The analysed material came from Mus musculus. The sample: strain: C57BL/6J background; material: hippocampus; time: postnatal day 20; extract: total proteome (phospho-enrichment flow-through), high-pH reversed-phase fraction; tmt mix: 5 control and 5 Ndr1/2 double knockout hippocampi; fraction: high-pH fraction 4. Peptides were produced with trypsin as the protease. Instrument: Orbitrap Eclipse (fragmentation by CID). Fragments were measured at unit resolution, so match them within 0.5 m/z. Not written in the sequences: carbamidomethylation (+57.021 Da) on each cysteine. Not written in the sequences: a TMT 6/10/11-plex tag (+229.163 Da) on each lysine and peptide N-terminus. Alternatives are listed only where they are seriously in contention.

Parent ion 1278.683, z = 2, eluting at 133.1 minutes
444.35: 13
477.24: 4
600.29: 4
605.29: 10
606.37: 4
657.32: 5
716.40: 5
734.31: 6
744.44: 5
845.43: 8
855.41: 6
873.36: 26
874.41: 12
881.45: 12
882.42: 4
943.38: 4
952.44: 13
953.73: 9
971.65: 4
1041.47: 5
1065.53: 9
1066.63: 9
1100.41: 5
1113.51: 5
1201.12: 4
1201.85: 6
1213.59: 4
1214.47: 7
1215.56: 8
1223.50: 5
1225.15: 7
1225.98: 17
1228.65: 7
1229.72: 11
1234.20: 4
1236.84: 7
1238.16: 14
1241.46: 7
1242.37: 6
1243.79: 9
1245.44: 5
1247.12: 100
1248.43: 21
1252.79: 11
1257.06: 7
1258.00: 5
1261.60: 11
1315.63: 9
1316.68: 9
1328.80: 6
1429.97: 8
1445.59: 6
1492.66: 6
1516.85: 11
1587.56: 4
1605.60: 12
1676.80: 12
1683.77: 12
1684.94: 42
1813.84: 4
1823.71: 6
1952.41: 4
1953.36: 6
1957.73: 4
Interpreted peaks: 477.24 y2+ +TK; 605.29 y4+ +GA; 734.31 y5+ +E; 881.45 y6+ +F; 1065.53 y8+ +LA; 1228.65 y9+ +Y; 1315.63 y10+ +S; 1683.77 y14+; 444.35 b2+ +VD; 600.29 b4+ +VG; 657.32 b5+ +G; 744.44 b6+ +S; 873.36 b7+ +E; 1041.47 b9+ +PA; 1241.46 b11+ +SL; 1328.80 b12+ +S; 855.41 b7-H2O+; 1223.50 b11-H2O+; 845.43 a7+; 1100.41 a10+; 1213.59 a11+; 952.44 y7+ or b8-H2O+; 606.37 y4+ iso1; 874.41 b7+ iso1; 882.42 y6+ iso1; 1242.37 b11+ iso1; 1316.68 y10+ iso1
Likeliest peptide: VDVGGSEPASLSYLAFEGATK
ID confidence: very strong
Other candidates: none
Calculated mass: 2555.3525 Da
Backbone bonds with an ion: 13 of 20
Protein: Exosome complex component RRP40 (Exosc3, Q7TQK4)
Taxon: Mus musculus
Measured neutral mass: 2555.351 Da
Residues whose order the peaks leave open: V1-D2, V3-G4, P8-A9, S10-L11, L14-A15, G18-A19, T20-K21